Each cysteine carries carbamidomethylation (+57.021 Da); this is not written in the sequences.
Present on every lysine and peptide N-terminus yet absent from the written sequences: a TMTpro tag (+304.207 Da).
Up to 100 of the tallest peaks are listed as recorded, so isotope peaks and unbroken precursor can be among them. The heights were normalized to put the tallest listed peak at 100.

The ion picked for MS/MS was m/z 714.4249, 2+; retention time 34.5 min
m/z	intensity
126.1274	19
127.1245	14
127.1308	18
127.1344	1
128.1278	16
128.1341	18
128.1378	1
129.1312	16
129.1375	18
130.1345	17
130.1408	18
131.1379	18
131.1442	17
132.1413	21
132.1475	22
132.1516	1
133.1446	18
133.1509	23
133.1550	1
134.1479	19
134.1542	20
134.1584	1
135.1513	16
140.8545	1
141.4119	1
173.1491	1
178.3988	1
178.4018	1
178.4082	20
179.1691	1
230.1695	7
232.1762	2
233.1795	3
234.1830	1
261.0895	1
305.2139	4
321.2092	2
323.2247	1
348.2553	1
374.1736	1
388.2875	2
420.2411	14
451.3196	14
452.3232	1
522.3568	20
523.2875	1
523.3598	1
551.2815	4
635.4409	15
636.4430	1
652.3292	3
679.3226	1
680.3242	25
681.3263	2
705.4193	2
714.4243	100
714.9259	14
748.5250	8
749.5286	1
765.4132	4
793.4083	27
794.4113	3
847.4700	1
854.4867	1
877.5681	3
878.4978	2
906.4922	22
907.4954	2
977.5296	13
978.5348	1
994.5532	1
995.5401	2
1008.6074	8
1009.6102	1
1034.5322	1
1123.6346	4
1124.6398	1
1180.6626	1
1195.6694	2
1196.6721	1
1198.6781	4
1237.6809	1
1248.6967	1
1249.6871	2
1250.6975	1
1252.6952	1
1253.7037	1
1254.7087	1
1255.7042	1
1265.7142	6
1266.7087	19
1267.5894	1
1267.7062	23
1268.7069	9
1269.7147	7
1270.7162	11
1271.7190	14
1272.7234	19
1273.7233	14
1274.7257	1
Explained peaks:
126.1274,reporter ion
127.1245,reporter ion
127.1308,reporter ion
127.1344,reporter ion
128.1278,reporter ion
128.1341,reporter ion
128.1378,reporter ion
129.1312,reporter ion
129.1375,reporter ion
130.1345,reporter ion
130.1408,reporter ion
131.1379,reporter ion
131.1442,reporter ion
132.1413,reporter ion
132.1475,reporter ion
132.1516,reporter ion
133.1446,reporter ion
133.1509,reporter ion
133.1550,reporter ion
134.1479,reporter ion
134.1542,reporter ion
134.1584,reporter ion
135.1513,reporter ion
261.0895,int. ME
305.2139,tag ion
374.1736,int. MEI
420.2411,b1
451.3196,y1
452.3232,y1 isotope
522.3568,y2
523.2875,a2
523.3598,y2 isotope
551.2815,b2
635.4409,y3
636.4430,y3 isotope
652.3292,a3
680.3242,b3
681.3263,b3 isotope
705.4193,precursor-18^2
714.4243,precursor^2
714.9259,precursor^2 isotope
748.5250,y4
749.5286,y4 isotope
765.4132,a4
793.4083,b4
794.4113,b4 isotope
877.5681,y5
878.4978,a5
906.4922,b5
907.4954,b5 isotope
977.5296,b6
978.5348,b6 isotope
1008.6074,y6
1009.6102,y6 isotope
Candidate: DMEIIAK (confidence 0.99)
PTMs: only the fixed ones | Elemental formula: C51[13C]14H112N10[15N]4O18S | Theoretical neutral mass: 1426.8351 Da | Explained intensity: 77% | Species: Homo sapiens | Observed mass: 1426.835 Da | Residues whose order the peaks leave open: none

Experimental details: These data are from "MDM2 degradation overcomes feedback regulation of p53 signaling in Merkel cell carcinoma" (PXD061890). Source organism: Homo sapiens. The peptides come from proteins digested with trypsin. Spectra from Orbitrap Fusion Lumos, fragmentation method HCD.